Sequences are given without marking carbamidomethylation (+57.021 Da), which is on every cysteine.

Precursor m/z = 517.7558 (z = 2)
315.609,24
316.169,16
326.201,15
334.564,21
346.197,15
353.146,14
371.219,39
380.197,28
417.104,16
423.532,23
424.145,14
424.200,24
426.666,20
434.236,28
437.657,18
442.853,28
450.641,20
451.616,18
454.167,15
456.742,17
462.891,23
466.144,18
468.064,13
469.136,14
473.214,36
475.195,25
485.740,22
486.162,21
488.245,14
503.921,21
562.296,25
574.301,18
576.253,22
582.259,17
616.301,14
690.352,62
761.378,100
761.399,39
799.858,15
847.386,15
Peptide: AAMAQQATSR, probability 90%
Mods: none | Molecular formula: C40H71N15O15S | Calculated monoisotopic mass: 1033.4975 Da | Precursor error: -0.4 ppm | Share of listed intensity explained: 20% | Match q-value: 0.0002 | Neutral mass: 1033.497 Da | Order not fixed by the main ion series: A1-M3, A7-R10
Matched peaks: 690.35 is y6 | 761.40 is y7 | 473.21 is b5 | 434.24 is y4 | 562.30 is y5

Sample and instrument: Sample origin: Caulobacter vibrioides NA1000. Experimental condition: strain: NA1000; medium: PYE. The digest was prepared with trypsin. MS used: timsTOF Pro.